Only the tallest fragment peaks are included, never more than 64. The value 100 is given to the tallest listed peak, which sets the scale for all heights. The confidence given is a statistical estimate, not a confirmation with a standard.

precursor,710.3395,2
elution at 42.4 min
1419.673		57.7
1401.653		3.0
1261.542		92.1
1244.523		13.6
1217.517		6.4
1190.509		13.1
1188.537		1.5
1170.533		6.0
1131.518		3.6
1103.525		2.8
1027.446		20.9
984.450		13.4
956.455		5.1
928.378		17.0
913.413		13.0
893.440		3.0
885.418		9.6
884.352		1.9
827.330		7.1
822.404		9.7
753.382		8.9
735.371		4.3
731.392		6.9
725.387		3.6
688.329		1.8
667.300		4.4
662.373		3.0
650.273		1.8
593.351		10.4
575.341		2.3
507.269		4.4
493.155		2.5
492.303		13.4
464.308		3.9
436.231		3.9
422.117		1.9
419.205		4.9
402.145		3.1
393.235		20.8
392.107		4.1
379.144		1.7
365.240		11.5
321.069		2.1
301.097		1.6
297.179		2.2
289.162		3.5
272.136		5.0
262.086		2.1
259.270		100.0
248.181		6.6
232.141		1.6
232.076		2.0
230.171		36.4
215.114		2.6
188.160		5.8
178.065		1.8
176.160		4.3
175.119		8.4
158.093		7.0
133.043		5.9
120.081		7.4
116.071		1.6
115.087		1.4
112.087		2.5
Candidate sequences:
  (tmt)-YVTC(cam)C(cam)AFGGR - firm, 99%
Theoretical neutral mass: 1418.6638 Da
Precursor error: +0.5 ppm
Bonds covered: 9 of 9
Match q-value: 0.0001
Source protein: Putative sugar lactone lactonase YvrE (yvrE, O34940)
Protein's organism: Bacillus subtilis
Neutral mass: 1418.664 Da
Peaks accounted for: 175.12 = y1, 232.14 = y2, 289.16 = y3, 436.23 = y4, 507.27 = y5, 667.30 = y6, 827.33 = y7, 928.38 = y8, 1027.45 = y9, 393.24 = b1, 492.30 = b2, 593.35 = b3, 753.38 = b4, 913.41 = b5, 984.45 = b6, 1131.52 = b7, 1188.54 = b8, 158.09 = y1-NH3, 215.11 = y2-NH3, 272.14 = y3-NH3, 419.21 = y4-NH3, 650.27 = y6-NH3, 575.34 = b3-H2O, 735.37 = b4-H2O, 1170.53 = b8-H2O, 365.24 = a1, 464.31 = a2, 725.39 = a4, 885.42 = a5, 956.46 = a6, 1103.53 = a7, 1419.67 = precursor, 379.14 = int. C(cam)AF, 392.11 = int. C(cam)C(cam)A, 422.12 = int. TC(cam)C(cam), 493.16 = int. TC(cam)C(cam)A, 112.09 = R-NH3 immonium, 120.08 = F immonium, 133.04 = C(cam) immonium, 230.17 = tag ion

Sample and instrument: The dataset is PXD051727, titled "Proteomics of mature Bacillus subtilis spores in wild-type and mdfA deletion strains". This one is from Bacillus subtilis PY79. Sample details: strain: PY79; material: mature spores; extract: high pH reversed-phase peptide fraction; fraction: 5. The proteins had been digested by trypsin. Source instrument: Orbitrap Fusion.